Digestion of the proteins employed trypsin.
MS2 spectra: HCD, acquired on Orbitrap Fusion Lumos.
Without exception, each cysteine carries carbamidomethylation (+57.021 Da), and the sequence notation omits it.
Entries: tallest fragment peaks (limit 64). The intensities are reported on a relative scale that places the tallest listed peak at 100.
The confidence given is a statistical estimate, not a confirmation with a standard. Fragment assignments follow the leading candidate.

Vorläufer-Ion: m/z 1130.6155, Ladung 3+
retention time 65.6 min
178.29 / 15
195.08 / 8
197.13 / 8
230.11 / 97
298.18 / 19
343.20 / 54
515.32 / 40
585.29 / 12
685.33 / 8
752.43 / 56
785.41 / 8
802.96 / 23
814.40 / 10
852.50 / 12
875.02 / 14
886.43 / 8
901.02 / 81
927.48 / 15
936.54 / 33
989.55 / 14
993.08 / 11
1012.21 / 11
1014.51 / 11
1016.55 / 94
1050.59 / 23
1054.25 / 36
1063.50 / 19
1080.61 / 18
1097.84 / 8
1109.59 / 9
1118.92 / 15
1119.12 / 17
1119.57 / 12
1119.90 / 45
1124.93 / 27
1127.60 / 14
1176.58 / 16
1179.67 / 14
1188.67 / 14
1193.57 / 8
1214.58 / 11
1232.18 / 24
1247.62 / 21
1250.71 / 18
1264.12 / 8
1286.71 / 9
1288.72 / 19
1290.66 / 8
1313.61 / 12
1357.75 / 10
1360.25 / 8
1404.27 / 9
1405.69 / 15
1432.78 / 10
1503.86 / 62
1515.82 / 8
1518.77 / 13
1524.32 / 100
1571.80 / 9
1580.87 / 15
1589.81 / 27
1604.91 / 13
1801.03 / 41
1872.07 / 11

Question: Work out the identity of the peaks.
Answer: 515.32 y5+ | 852.50 y8+ +SHI | 1080.61 y10+ +DL | 1179.67 y11+ +V | 1250.71 y12+ +A | 1503.86 y15+ +PGV | 752.43 y15++ | 1604.91 y16+ +T | 802.96 y16++ | 1801.03 y18+ +PV | 901.02 y18++ | 1872.07 y19+ +A | 936.54 y19++ | 993.08 y20++ +I | 1050.59 y21++ +D | 1188.67 y23++ +LY | 1232.18 y24++ +S | 1288.72 y25++ +L | 1360.25 y26++ +E[+14.0157] | 1524.32 y30++ | 1016.55 y30+++ | 1580.87 y31++ +L | 1054.25 y31+++ | 230.11 b2+ +TQ | 343.20 b3+ +L | 814.40 b8+ | 927.48 b9+ +L | 1014.51 b10+ +S | 1127.60 b11+ +L | 1290.66 b12+ +Y | 1405.69 b13+ +D | 1518.77 b14+ +I | 1589.81 b15+ +A | 1515.82 y30-NH3++ | 1109.59 b11-H2O+ | 1571.80 b15-H2O+ | 1124.93 precursor-NH3+++ | 197.13 internal PV | 298.18 internal LPS | 585.29 internal PSGSE[+14.0157]L

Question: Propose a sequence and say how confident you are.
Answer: {"TQLPSGSE[+14.0157]LSLYDIAPVTPGVAVDLSHIPTAVK": "good"}